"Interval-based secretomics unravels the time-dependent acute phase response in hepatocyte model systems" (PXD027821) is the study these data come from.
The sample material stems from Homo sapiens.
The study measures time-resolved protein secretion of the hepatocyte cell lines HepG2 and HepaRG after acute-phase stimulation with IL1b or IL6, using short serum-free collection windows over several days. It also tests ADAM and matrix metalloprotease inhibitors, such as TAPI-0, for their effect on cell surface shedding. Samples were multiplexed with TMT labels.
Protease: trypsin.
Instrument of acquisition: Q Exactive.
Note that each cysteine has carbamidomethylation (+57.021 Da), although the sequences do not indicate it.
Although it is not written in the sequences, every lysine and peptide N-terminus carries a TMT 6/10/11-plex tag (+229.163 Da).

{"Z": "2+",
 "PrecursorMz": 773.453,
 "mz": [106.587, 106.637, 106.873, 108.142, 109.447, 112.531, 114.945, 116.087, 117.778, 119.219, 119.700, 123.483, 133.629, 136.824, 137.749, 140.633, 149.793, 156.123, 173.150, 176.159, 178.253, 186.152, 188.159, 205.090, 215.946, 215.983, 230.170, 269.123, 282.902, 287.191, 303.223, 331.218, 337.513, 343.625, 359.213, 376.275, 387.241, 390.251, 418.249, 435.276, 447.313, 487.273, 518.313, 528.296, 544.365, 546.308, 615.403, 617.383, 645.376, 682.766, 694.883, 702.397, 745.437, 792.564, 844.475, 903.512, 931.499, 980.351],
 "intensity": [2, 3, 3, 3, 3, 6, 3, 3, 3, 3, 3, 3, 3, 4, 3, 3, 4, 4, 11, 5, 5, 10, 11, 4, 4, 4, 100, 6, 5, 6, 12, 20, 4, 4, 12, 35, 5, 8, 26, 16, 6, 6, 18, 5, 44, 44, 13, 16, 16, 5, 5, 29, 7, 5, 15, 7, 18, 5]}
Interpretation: TSQVGAASAPAK (confidence 0.99)
Modifications: only the fixed ones
Bonds covered: 11 of 11
Protein: Treacle protein (TCOF1, Q13428)
Fragment assignments: cleaved tag at 230.170, a1 at 303.223, b1 at 331.218, y1 at 376.275, y6²⁺ at 387.241, a2 at 390.251, b2 at 418.249, y2 at 447.313, a3 at 518.313, b3-H2O at 528.296, y3 at 544.365, b3 at 546.308, y4 at 615.403, a4 at 617.383, b4 at 645.376, b5 at 702.397, b7 at 844.475, a8 at 903.512, b8 at 931.499